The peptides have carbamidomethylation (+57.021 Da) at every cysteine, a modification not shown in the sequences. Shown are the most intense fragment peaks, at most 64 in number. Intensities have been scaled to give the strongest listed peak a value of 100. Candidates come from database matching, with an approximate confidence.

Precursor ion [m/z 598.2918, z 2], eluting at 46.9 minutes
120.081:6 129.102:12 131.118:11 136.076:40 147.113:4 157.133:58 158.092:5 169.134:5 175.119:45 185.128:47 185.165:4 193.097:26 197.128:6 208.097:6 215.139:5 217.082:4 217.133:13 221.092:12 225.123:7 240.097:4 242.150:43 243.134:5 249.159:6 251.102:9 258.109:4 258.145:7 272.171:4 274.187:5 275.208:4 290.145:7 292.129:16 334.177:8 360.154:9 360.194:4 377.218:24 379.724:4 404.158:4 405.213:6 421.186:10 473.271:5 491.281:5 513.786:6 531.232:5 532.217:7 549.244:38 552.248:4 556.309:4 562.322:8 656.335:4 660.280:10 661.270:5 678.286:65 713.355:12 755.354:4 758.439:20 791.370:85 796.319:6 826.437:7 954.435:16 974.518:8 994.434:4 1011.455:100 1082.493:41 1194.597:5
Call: LAGYLEQMDR - 0.99
Modifications: none
Monoisotopic mass: 1194.5703 Da
Mass error: -1.1 ppm
Matched intensity: 77%
Cleavages seen: 9 of 9
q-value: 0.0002
Protein match: Putative cytochrome P450 136 (cyp136, P9WPM7)
Protein positions: 161-170
Neutral mass: 1194.569 Da
Order not fixed by the main ion series: none
Peak identities: 136.08 = Y immonium | 157.13 = a(2) | 158.09 = y(1)-NH3 | 175.12 = y(1) | 185.13 = b(2) | 193.10 = internal-GY-CO | 215.14 = internal-LE-CO | 221.09 = internal-GY | 225.12 = internal-LE-H2O | 240.10 = internal-EQ-H2O | 242.15 = b(3) | 243.13 = internal-LE | 258.11 = internal-EQ | 290.15 = y(2) | 292.13 = internal-AGY | 334.18 = internal-GYL | 377.22 = a(4) | 404.16 = y(3)-NH3 | 405.21 = b(4) | 421.19 = y(3) | 531.23 = y(4)-H2O | 532.22 = y(4)-NH3 | 549.24 = y(4) | 660.28 = y(5)-H2O | 678.29 = y(5) | 791.37 = y(6) | 954.44 = y(7) | 994.43 = y(8)-NH3 | 1011.46 = y(8) | 1082.49 = y(9)
Apparently also in the isolation window: LQPFDGYTDPVASEKK, charge 3, m/z 598.97; its peaks: 147.11 = y(1) | 275.21 = y(2) | 491.28 = y(4) | 562.32 = y(5) | 758.44 = y(7) | 974.52 = y(9) | 1194.60 = y(11)

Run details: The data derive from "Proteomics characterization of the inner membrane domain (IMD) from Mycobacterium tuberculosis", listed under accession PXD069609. Taxon: Mycobacterium tuberculosis TBR27. Sample conditions: material: inner membrane domain fraction; medium: Middlebrook 7H9 with OADC. Protease: trypsin. Data were collected on Q Exactive.